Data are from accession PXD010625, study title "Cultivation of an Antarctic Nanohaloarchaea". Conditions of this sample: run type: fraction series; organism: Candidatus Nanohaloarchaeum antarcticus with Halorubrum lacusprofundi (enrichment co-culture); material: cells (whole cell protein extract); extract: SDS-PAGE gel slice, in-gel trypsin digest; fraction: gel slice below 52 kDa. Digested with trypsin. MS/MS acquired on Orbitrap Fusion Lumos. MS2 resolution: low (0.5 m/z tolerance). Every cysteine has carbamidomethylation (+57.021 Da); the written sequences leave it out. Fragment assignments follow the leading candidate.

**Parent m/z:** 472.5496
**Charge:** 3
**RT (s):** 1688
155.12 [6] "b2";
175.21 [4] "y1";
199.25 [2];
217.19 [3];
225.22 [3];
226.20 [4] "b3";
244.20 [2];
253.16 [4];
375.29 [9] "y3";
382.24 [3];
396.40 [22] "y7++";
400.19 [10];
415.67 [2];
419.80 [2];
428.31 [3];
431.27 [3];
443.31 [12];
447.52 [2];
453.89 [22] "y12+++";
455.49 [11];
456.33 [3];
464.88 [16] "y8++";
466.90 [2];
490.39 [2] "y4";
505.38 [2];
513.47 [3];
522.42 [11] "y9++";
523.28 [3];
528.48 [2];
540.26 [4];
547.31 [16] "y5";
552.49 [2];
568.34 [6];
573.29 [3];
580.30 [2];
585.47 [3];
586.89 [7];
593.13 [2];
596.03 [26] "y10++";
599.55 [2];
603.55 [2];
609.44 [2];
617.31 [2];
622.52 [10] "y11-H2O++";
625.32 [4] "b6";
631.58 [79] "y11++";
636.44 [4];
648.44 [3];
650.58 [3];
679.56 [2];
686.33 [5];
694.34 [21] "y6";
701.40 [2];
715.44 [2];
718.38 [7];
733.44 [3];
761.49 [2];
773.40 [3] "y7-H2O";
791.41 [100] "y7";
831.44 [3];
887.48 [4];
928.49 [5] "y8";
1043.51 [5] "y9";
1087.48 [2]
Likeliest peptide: GPAFDHPFGDAER (confident, 99%)
Elemental formula: C63H86N18O20; Monoisotopic mass: 1414.6266 Da; Mass error: +0.3 ppm; Matched intensity: 70%; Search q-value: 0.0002; Order not shown by the fragments: A11-E12